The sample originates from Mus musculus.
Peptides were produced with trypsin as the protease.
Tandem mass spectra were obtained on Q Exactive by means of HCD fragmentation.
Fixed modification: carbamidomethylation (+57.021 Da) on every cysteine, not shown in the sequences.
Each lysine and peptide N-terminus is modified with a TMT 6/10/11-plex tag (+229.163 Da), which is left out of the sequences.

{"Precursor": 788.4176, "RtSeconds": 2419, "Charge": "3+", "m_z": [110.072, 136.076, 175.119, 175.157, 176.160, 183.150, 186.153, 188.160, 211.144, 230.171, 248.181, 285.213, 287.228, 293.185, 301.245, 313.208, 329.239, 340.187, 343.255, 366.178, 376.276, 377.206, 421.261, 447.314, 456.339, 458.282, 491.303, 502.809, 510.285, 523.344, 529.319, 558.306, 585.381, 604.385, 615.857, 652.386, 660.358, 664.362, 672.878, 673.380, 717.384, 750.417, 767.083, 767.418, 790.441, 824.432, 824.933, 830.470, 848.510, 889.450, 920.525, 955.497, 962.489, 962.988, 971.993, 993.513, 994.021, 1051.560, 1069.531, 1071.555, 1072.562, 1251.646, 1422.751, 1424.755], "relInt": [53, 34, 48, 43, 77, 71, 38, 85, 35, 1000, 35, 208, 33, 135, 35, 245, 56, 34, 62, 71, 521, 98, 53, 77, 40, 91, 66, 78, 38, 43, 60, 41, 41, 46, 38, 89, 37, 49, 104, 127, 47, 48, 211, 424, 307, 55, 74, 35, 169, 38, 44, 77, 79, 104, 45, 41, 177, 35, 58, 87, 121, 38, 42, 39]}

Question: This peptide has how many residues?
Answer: Peptide length = 16 residues.

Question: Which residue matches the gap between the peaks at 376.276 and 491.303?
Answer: gap=115.027; residue=aspartate (D); residue mass=115.027

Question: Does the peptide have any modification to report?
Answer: Yes, the following: oxidation on M1.

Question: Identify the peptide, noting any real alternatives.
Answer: M[+15.9949]PIESSENPERPFLDK
Match confidence: secure

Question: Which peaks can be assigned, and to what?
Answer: 230.17 [intact tag] | 340.19 [int(PIE)] | 376.28 [y1+] | 377.21 [b1+] | 491.30 [y2+] | 502.81 [y6++] | 523.34 [b3-CH4SO+] | 604.39 [y3+] | 615.86 [y8++] | 652.39 [b4-CH4SO+] | 664.36 [y9-NH3++] | 672.88 [y9++] | 673.38 [y9++ iso1] | 767.08 [parent-CH4SO+++] | 767.42 [parent-CH4SO+++ iso1] | 824.43 [y12++] | 824.93 [y12++ iso1] | 848.51 [y5+] | 955.50 [b7-CH4SO+] | 994.02 [y15++] | 1069.53 [b8-CH4SO+]

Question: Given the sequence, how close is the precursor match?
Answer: Referenced to the computed m/z of 788.4154, the error is +2.8 ppm.